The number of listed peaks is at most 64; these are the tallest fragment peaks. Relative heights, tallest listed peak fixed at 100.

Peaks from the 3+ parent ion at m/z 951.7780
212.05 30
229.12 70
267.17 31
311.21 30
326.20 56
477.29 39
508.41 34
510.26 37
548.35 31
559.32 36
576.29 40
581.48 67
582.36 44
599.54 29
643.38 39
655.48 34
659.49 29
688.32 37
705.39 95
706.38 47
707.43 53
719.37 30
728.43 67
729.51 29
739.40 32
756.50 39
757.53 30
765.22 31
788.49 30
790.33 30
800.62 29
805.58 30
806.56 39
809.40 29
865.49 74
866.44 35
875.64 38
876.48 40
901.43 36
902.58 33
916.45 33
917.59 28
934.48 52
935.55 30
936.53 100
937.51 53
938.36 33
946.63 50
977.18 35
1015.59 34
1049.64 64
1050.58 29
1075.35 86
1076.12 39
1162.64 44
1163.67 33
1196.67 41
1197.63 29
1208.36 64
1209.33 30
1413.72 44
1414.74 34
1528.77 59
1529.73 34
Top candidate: NNPLHEPVNFYDGC(+57.02)FIAHFASFEK
Probability correct: 99%
Runners-up: none
Molecular formula: C132H181N33O37S; Error: +3.7 ppm; Share of listed intensity explained: 59%; Cleavages seen: 17 of 23; From protein: DUF2779 domain-containing protein (Tb11.02.4660, Q384Y7); Measured neutral mass: 2852.312 Da; Order not fixed by the main ion series: P7-V8, G13-C14, S21-K24
Peak assignments: [(936.53, "y8"), (705.39, "b6"), (1075.35, "y18++"), (865.49, "y7"), (229.12, "b2"), (728.43, "y6"), (581.48, "y5"), (1049.64, "y9"), (1208.36, "y20++"), (1528.77, "y13"), (326.20, "b3"), (937.51, "y8 isotope"), (707.43, "y12++"), (706.38, "b6 isotope"), (1413.72, "y12"), (1162.64, "b10"), (1196.67, "y10"), (576.29, "b5"), (510.26, "y4"), (901.43, "b8"), (977.18, "y16++"), (866.44, "y7 isotope"), (1529.73, "y13 isotope"), (508.41, "b9++"), (1414.74, "y12 isotope"), (1015.59, "b9"), (1163.67, "b10 isotope"), (765.22, "y13++"), (212.05, "b2-NH3 or y3++"), (1050.58, "y9 isotope"), (1197.63, "y10 isotope"), (729.51, "y6 isotope")]

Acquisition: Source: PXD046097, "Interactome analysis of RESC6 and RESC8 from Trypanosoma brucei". This one is from Trypanosoma brucei. Experimental condition: strain: procyclic form 29-13; material: mitochondrial extract; extract: streptavidin pulldown of biotinylated proteins; genotype: RESC6-TurboID, RESC14 RNAi. The protease used was trypsin. Instrument: Orbitrap Fusion Lumos (fragmentation by HCD). Fragment tolerance: 0.5 m/z.